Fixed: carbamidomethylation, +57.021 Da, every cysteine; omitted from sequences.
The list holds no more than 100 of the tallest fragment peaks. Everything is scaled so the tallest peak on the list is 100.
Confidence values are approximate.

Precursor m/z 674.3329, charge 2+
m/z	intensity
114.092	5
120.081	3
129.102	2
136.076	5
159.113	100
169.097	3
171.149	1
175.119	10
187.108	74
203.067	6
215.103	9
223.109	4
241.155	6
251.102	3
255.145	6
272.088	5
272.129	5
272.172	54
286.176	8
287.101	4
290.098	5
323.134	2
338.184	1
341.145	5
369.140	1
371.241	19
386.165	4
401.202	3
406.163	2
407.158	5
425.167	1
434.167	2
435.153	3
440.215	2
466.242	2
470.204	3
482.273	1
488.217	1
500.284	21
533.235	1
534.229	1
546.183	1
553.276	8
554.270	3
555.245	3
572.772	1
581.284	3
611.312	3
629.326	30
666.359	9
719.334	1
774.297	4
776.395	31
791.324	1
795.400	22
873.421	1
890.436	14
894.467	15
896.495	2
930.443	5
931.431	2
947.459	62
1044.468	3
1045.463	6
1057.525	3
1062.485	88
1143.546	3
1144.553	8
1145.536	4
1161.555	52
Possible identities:
  SVVDGNFEEVPR, 0.99
Molecular formula: C58H90N16O21 | Theoretical neutral mass: 1346.6466 Da | Source protein: Small RNA 2'-O-methyltransferase (HENMT1, Q5T8I9) | Order not fixed by the main ion series: S1-V2
Peak labels:
- a(2)+, 159.11
- y(9)+, 1062.49
- b(2)+, 187.11
- y(8)+, 947.46
- y(2)+, 272.17
- y(10)+, 1161.56
- y(6)+, 776.40
- y(5)+, 629.33
- y(4)+, 500.28
- y(3)+, 371.24
- y(7)+, 890.44
- y(1)+, 175.12
- internal VD, 215.10
- b(3)+, 286.18
- y(9)-NH3+, 1045.46
- y(2)-NH3+, 255.15
- internal DGN, 287.10
- internal VDGN, 386.17
- y(10)-H2O+, 1143.55
- b(2)-H2O+, 169.10
- y(10)++, 581.28
- b(4)+, 401.20
- y(5)-H2O+, 611.31
- y(9)-H2O+, 1044.47
- immonium F, 120.08
- b(6)-NH3+, 555.25
- internal FEE, 406.16
- b(5)-H2O+, 440.22
- internal DGNF, 434.17
- y(10)-NH3++, 572.77
- b(7)+, 719.33
- y(4)-H2O+, 482.27

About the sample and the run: Material from Homo sapiens was analysed. Peptide fragmentation: HCD.